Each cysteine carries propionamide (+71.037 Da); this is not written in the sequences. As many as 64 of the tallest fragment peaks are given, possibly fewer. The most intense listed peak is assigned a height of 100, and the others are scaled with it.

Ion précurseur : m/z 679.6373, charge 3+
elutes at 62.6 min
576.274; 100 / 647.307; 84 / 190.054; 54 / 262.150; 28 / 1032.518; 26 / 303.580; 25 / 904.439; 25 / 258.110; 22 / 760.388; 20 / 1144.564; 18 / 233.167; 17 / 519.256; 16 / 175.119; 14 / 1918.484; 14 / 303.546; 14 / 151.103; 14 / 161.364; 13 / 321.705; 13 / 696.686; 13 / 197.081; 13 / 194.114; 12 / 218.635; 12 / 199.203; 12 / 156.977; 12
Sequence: [Acetyl]-M[Oxidation]QETGWDVGAGSLAGGAESR, probability 0.90
Modifications: acetylation on the N-terminus and oxidation on M1
Theoretical neutral mass: 2035.8905 Da
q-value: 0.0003
Protein: L antigen family member 3 (LAGE3, A0A3Q1ME46)
Species: Bos taurus
Neutral mass: 2035.890 Da
Order not fixed by the main ion series: Q2-V8, G9-A10, G11-S12, G16-E18
Interpreted peaks:
175.119	y1+
190.054	b1+
258.110	internal QE
262.150	y2+
519.256	y5+
576.274	y6+
647.307	y7+
760.388	y8+
904.439	y10+
1032.518	y12+

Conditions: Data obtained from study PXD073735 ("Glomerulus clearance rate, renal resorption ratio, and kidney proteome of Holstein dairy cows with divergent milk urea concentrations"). The specimen is from Bos taurus. The sample: strain: German Holstein; material: kidney cortex and medulla; medium: total mixed ration, 15% crude protein. Digestion enzyme: trypsin. Analysis was carried out on Q Exactive HF.